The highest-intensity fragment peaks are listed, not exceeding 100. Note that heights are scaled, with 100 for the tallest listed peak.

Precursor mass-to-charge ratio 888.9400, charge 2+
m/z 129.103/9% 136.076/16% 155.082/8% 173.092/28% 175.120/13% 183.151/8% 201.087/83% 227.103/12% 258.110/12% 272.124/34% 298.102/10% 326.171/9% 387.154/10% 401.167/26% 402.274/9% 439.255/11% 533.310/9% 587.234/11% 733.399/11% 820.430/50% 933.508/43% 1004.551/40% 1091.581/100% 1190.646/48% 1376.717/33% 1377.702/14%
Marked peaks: 129.103: y1-H2O | 173.092: a2 | 201.087: b2 | 258.110: int AEG | 272.124: b3 | 387.154: int EAEG | 401.167: b4 | 402.274: y4 | 533.310: y5 | 587.234: b6 | 733.399: y7 | 820.430: y8 | 933.508: y9 | 1004.551: y10 | 1091.581: y11 | 1190.646: y12 | 1376.717: y14
Proposed sequence: AEAEGEVSALSAEMAALK
Probability: 99%
Alternatives: none
Monoisotopic mass: 1775.8611 Da
Mass error: +2.4 ppm
Share of listed intensity explained: 85%
Cleavages seen: 11 of 17
Order not shown by the fragments: A1-E2, G5-E6, A12-E13, A15-K18

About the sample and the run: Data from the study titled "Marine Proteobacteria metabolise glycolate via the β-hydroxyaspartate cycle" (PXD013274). The biological source of the sample is Paracoccus denitrificans PD1222. Mid-exponential cells in minimal medium with succinate or glycolate; SDS lysis with heat and sonication, TCEP reduction, iodoacetamide alkylation, SP3 cleanup, trypsin digestion, C18 desalting; LC-MS/MS on Q Exactive. The sample was digested using trypsin. Instrument = Q Exactive.